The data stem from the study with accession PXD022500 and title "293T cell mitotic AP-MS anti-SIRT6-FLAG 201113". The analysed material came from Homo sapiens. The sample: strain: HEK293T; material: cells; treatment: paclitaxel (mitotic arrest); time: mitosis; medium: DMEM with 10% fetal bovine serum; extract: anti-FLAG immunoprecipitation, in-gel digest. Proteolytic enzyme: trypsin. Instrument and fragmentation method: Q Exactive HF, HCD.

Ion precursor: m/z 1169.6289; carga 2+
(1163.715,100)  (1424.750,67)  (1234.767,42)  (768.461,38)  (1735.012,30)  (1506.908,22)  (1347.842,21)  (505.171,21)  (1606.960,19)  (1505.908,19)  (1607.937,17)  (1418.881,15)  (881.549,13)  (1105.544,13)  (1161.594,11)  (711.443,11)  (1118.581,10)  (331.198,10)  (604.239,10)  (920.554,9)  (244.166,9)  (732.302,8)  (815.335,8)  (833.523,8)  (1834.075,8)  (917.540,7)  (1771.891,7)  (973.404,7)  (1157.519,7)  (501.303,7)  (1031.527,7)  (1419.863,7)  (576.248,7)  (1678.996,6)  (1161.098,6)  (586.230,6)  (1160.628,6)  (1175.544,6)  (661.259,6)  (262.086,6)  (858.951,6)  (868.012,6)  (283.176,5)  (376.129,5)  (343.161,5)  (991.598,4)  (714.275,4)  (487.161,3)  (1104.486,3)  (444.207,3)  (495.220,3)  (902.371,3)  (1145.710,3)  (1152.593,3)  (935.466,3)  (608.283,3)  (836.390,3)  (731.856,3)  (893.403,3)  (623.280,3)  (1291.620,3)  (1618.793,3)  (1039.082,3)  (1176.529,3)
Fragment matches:
244.166  y2
331.198  y3
501.303  y5
711.443  y7
768.461  y8
881.549  y9
1163.715  y11
1234.767  y12
1347.842  y13
1418.881  y14
1505.908  y15
1606.960  y16
1735.012  y18
868.012  y18^2+
1834.075  y19
917.540  y19^2+
1039.082  y22^2+
262.086  b2
376.129  b4
505.171  b5
604.239  b6
661.259  b7
732.302  b8
1104.486  b12
1175.544  b13
1145.710  y11-18
487.161  b5-18
586.230  b6-18
714.275  b8-18
815.335  b9-18
902.371  b10-18
973.404  b11-18
1157.519  b13-18
576.248  a6
1160.628  p-18^2+
1161.098  p-17^2+
283.176  int PK(+57.02)
343.161  int GGEV
1161.594  p-17^2+ isotope
1506.908  y15 isotope
What it could be:
* C(+57.02)TGGEVGATSALAPK(+57.02)IGPLGLSPK, 0.75
* other, 0.25
Measured neutral mass: 2337.243 Da